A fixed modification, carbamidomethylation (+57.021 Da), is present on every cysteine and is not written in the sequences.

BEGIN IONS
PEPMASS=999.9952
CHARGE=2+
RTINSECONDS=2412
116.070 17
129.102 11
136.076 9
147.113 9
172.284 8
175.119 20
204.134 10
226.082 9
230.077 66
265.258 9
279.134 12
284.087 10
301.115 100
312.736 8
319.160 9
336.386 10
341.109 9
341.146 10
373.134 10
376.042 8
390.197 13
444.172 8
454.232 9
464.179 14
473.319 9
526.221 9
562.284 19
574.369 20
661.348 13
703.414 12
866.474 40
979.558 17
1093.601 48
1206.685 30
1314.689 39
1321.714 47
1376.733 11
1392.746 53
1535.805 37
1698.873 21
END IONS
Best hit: unassigned

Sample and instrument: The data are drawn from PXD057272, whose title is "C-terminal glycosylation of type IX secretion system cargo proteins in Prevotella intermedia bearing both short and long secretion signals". The sample was prepared from Prevotella intermedia ATCC 25611 = DSM 20706. Experimental condition: strain: ATCC 25611; medium: brain-heart infusion and tryptic soy broth with hemin, vitamin K and cysteine; time: 24 h growth. The proteins underwent trypsin digestion. These spectra were measured on Orbitrap Fusion Lumos.